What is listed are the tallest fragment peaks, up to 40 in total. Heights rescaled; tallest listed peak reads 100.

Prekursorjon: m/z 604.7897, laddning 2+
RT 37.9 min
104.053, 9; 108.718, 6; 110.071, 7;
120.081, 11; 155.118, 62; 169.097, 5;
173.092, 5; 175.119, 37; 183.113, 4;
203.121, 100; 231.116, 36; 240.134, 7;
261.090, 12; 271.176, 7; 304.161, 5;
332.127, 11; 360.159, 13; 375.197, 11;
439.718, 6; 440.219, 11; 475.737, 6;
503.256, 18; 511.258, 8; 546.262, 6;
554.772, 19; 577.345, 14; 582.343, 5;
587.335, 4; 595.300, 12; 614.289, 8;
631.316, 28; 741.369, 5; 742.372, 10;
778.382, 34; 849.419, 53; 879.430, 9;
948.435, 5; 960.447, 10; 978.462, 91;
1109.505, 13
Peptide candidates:
1. VMEAFQQAER - 0.99
PTMs: none
Molecular formula: C51H81N15O17S
Calculated monoisotopic mass: 1207.5656 Da
Mass error: -0.6 ppm
Bonds covered: 9 of 9
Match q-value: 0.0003
Observed mass: 1207.565 Da
Stretches of unproven order: none
Matched peaks: imm M = 104.053 | imm F = 120.081 | y(1) = 175.119 | a(2) = 203.121 | b(2) = 231.116 | ME internal = 261.090 | y(2) = 304.161 | MEA internal = 332.127 | b(3) = 360.159 | y(3) = 375.197 | y(4) = 503.256 | y(5)-NH3 = 614.289 | y(5) = 631.316 | y(6) = 778.382 | y(7) = 849.419 | y(8)-H2O = 960.447 | y(8) = 978.462 | y(9) = 1109.505

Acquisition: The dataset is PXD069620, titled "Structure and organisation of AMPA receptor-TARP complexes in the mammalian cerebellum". Sample: Sus scrofa domesticus. Sample conditions: material: cerebellar synaptosome AMPA receptor complexes; treatment: GluA4 nanobody (Nb74) pull-down. Proteolysis: trypsin. How were the spectra acquired? On Q Exactive Plus, using HCD.